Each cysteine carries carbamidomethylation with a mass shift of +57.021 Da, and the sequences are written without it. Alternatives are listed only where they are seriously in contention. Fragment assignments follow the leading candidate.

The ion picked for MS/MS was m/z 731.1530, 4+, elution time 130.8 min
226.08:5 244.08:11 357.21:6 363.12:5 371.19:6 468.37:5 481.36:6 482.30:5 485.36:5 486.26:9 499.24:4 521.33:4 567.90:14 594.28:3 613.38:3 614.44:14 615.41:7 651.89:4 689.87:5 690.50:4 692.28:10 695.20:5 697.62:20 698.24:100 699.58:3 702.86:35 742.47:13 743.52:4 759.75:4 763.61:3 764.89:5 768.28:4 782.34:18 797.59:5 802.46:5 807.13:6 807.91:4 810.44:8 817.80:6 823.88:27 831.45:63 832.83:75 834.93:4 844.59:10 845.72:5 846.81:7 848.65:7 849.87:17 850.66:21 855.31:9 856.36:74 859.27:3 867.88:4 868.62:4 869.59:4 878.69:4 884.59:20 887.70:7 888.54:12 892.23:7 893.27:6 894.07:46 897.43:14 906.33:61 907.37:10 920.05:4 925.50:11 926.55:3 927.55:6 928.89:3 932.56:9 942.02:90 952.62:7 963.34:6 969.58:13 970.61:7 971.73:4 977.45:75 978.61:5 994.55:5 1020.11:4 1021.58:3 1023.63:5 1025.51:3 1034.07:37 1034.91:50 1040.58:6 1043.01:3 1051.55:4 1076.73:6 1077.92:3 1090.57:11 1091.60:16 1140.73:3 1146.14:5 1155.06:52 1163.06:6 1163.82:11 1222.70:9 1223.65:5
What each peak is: 244.08: y_2 +PK; 357.21: y_3 +L; 486.26: y_4 +E; 614.44: y_5 +K; 742.47: y_6 +Q; 855.31: y_7 +L; 969.58: y_8 +N; 1040.58: y_9 +A; 850.66: y_15++; 831.45: b_7; 994.55: b_8 +Y; 1222.70: b_10 +ID; 782.34: b_13++ +RAL; 832.83: b_14++ +T; 906.33: b_15++ +F; 1034.07: b_18++ +AAN; 1155.06: b_20++ +LQ; 932.56: b_16-H2O++; 823.88: b_14-H2O++ or b_14-NH3++; 897.43: b_15-H2O++ or b_15-NH3++; 977.45: b_17++ or b_8-NH3; 1090.57: b_19++ or b_9-NH3; 615.41: y_5 13C; 743.52: y_6 13C; 970.61: y_8 13C; 1223.65: b_10 13C
Sequence: DFVRVVDYIDRALTFAANLQKELPK
Confidence in the match: 0.99
Theoretical neutral mass: 2920.5811 Da | Share of listed intensity explained: 42% | Organism: Schizosaccharomyces pombe | Neutral mass: 2920.583 Da | Residues the ladder does not order: D1-D7, I9-D10, R11-L13, P24-K25

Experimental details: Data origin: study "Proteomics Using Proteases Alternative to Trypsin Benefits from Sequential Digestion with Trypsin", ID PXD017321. The sample was prepared from Schizosaccharomyces pombe OY26. Sample details: strain: oy26; material: whole cell lysate; extract: in-gel digest with AspN. The digesting enzyme was Asp-N. Recorded with CID fragmentation (instrument: LTQ Orbitrap Elite). MS2 resolution: low (0.5 m/z tolerance).